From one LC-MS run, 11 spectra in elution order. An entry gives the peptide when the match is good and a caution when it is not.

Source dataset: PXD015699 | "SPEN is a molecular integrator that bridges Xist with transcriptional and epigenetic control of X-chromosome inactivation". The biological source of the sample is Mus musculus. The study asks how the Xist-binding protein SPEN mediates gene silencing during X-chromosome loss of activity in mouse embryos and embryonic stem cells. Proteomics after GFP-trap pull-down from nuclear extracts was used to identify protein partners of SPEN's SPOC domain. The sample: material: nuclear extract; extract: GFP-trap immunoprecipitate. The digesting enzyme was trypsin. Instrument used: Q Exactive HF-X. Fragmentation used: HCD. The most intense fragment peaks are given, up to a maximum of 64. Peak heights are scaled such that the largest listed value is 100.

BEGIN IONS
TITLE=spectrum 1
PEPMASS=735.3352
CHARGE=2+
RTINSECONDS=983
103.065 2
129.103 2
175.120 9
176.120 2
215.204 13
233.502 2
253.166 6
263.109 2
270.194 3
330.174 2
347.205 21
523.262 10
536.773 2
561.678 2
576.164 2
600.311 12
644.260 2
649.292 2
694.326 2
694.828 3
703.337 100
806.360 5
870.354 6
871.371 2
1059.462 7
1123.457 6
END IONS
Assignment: LRSQDSM(ox)SSDTAR (good, 90%)
Mods: oxidation on M7
Precursor error: -1.2 ppm
Intensity explained: 72%
Bonds covered: 4 of 12
Peak assignments: y1 175.120, y3 347.205, y8 870.354, b2 270.194, b5 600.311, b10 1123.457, y3-NH3 330.174, b2-NH3 253.166, prec-CH4SO²⁺ 703.337

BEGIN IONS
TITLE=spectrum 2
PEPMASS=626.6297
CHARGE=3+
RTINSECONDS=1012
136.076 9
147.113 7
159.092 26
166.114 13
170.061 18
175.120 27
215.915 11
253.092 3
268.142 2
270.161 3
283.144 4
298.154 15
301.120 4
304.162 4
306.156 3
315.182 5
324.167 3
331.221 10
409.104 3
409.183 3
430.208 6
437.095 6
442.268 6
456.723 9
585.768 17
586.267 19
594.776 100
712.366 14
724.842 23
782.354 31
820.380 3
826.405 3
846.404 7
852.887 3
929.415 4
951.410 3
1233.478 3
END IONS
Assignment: WKDHNVGEHSQNDRR (good, 90%)
Mods: none
Precursor error: -0.2 ppm
Intensity explained: 41%
Bonds covered: 6 of 14
Peak assignments: y1 175.120, y2 331.221, y2²⁺ 166.114, y7²⁺ 456.723, y12²⁺ 724.842, y13²⁺ 782.354, y14²⁺ 846.404, b2 315.182, b3 430.208, b2-NH3 298.154, b7-NH3 820.380, internal DH 253.092, W immonium 159.092

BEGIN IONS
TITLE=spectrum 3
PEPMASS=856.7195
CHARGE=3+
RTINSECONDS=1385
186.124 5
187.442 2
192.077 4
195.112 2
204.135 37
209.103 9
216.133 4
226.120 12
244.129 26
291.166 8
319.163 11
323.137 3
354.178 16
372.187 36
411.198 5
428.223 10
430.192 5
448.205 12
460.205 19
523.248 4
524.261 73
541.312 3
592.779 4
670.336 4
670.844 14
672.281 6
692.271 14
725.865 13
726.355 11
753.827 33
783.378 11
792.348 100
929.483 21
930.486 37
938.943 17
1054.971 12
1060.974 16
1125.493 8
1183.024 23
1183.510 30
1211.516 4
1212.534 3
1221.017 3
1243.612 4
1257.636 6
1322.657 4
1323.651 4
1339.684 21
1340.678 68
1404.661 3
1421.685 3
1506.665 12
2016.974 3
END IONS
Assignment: SKEDPDREARPETHLDEDEDGK (good, 90%)
Mods: none
Precursor error: -0.2 ppm
Intensity explained: 24%
Bonds covered: 9 of 21
Peak assignments: y2 204.135, y3 319.163, y4 448.205, y6 692.271, y18²⁺ 1054.971, b2 216.133, b4 460.205, b6 672.281, b10²⁺ 592.779, b16²⁺ 938.943, b18²⁺ 1060.974, b19²⁺ 1125.493, b20²⁺ 1183.024, b21²⁺ 1211.516, y2-H2O 186.124, y4-H2O 430.192
Probably co-isolated: DKQPNAQPQYLHGSK (2+), giving b2 244.129, y3 291.166, b3 372.187, y4 428.223, y8 929.483

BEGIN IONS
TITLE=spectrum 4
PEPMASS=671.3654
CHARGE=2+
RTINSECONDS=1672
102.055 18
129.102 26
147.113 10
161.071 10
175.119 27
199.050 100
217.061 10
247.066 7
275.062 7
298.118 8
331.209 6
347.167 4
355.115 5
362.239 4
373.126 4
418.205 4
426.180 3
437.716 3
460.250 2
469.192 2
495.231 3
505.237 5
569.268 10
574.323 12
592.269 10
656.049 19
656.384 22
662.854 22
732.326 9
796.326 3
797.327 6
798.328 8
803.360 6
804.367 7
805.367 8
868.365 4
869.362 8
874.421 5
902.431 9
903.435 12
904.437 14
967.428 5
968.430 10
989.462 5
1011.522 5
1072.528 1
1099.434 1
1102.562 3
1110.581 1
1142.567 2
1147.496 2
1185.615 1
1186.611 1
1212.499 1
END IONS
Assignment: RIQQLNEEVGR (good, 90%)
Mods: none
Precursor error: +0.1 ppm
Intensity explained: 17%
Bonds covered: 6 of 10
Peak assignments: y1 175.119, y3 331.209, y4 460.250, y9 1072.528, y10 1185.615, b8 1011.522, b9 1110.581, prec-NH3²⁺ 662.854, E immonium 102.055, y10+i 1186.611

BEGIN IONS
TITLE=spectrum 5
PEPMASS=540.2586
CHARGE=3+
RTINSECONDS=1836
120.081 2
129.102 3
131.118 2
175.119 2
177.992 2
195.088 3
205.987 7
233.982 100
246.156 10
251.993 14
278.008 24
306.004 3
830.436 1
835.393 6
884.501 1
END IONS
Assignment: ENSSTSYTFKTPEK (tentative, 60%)
Peak assignments: y1-H2O 129.102, F immonium 120.081

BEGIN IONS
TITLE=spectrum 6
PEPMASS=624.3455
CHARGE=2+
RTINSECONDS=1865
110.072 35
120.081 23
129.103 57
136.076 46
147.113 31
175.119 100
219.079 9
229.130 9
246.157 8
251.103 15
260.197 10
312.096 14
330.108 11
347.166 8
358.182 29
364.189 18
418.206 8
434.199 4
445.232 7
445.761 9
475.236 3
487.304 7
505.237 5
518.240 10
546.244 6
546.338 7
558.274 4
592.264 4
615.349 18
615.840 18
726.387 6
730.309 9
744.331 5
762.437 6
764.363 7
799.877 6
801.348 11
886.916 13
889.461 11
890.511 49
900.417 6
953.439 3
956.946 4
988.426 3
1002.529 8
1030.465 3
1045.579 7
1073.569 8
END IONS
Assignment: GSGRPASLYLAR (good, 90%)
Mods: none
Precursor error: -1.4 ppm
Intensity explained: 50%
Bonds covered: 5 of 11
Peak assignments: y1 175.119, y2 246.157, y8 890.511, y8²⁺ 445.761, b4 358.182, b8 726.387, b9 889.461, b9²⁺ 445.232, b10 1002.529, b11 1073.569, y2-NH3 229.130, a11 1045.579, prec-H2O²⁺ 615.349, prec-NH3²⁺ 615.840, internal SLY 364.189, Y immonium 136.076

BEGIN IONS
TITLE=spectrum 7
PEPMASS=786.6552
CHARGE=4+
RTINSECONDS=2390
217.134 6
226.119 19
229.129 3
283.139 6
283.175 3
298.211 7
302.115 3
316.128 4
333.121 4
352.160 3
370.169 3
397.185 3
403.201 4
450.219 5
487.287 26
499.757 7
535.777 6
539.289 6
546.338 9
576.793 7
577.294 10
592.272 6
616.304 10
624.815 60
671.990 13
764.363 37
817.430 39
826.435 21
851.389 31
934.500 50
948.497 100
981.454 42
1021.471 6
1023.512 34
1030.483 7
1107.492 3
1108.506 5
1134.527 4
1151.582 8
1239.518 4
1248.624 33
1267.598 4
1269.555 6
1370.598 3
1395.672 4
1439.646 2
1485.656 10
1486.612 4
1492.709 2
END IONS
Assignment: GRKPGAGRNPGTAVSASSPFPQGSFSGTPGSVK (tentative, 60%)
Peak assignments: y5 487.287, y11 1023.512, y13 1248.624, y13²⁺ 624.815, b18²⁺ 826.435, b20²⁺ 948.497, y13-NH3²⁺ 616.304, b18-H2O²⁺ 817.430, internal PQ 226.119, internal PQG 283.139, internal KPG 283.175, internal NPGT 370.169

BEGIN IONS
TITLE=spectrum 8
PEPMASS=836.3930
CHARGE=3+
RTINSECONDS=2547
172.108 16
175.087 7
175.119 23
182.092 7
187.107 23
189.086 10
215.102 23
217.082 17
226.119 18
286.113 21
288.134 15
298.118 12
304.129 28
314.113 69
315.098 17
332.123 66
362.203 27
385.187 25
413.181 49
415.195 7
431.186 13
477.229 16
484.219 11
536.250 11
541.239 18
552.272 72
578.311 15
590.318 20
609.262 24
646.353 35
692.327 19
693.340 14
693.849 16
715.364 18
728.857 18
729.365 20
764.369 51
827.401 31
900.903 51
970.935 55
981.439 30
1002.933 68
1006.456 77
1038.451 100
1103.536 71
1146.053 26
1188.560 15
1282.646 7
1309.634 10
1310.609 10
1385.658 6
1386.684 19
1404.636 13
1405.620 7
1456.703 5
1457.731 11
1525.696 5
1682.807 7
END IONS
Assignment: TDPSSEAHPQAPSVPQYHFQQR (good, 90%)
Mods: none
Precursor error: -2.1 ppm
Intensity explained: 27%
Bonds covered: 7 of 21
Peak assignments: y1 175.119, y4 578.311, y5 715.364, y8 1103.536, y8²⁺ 552.272, y11 1386.684, y11²⁺ 693.849, y12 1457.731, y12²⁺ 729.365, y20²⁺ 1146.053, y20³⁺ 764.369, b2 217.082, b14 1404.636, a2 189.086, internal PSSEAH 609.262

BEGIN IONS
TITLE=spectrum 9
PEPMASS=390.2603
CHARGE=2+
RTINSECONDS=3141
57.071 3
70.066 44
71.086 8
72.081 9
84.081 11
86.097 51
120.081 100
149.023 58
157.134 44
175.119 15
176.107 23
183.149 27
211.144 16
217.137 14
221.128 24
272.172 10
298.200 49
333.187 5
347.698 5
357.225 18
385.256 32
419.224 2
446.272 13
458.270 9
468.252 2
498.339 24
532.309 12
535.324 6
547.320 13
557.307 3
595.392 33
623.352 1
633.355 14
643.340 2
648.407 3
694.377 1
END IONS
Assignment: AIPLLPR (good, 95%)
Mods: none
Precursor error: -0.6 ppm
Intensity explained: 49%
Bonds covered: 5 of 6
Peak assignments: y1 175.119, y2 272.172, y3 385.256, y4 498.339, y5 595.392, y5²⁺ 298.200, a2 157.134, internal IP-CO 183.149, internal IP 211.144, P immonium 70.066, L/I immonium 86.097

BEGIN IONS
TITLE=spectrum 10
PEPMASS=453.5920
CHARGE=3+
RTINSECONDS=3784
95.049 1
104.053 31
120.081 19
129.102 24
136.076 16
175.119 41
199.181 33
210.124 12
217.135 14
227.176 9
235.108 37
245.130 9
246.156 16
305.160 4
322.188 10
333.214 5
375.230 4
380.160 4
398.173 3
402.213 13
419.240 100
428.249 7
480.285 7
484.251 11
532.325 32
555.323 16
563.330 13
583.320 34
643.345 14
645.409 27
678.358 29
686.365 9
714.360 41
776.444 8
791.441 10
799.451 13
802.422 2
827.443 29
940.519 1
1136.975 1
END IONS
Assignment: ERPTVMLLPFR (firm, 99%)
Mods: none
Precursor error: +0.1 ppm
Intensity explained: 73%
Bonds covered: 7 of 10
Peak assignments: y1 175.119, y2 322.188, y3 419.240, y3²⁺ 210.124, y4 532.325, y5 645.409, y6 776.444, b4 484.251, b5 583.320, b6 714.360, b7 827.443, y2-NH3 305.160, y3-NH3 402.213, a5 555.323, a6 686.365, a7 799.451, internal LL-CO 199.181, internal ML-CO 217.135, internal LL 227.176, internal ML 245.130, M immonium 104.053, F immonium 120.081

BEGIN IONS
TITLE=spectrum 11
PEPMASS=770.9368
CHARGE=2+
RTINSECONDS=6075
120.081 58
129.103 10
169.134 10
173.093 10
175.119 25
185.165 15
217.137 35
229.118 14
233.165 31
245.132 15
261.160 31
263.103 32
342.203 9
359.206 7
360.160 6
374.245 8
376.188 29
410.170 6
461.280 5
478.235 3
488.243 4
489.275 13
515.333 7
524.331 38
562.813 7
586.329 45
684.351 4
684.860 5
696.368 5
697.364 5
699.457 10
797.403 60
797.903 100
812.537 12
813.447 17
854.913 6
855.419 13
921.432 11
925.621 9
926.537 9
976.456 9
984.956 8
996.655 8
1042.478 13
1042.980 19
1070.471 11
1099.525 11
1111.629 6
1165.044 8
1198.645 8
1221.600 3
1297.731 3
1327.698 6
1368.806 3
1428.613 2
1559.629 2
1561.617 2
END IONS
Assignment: TAADDAALLLAGLGLR (good, 90%)
Mods: none
Precursor error: -2.0 ppm
Intensity explained: 10%
Bonds covered: 8 of 15
Peak assignments: y1 175.119, y5 515.333, y7 699.457, y8 812.537, y9 925.621, y10 996.655, y13 1297.731, y14 1368.806, b2 173.093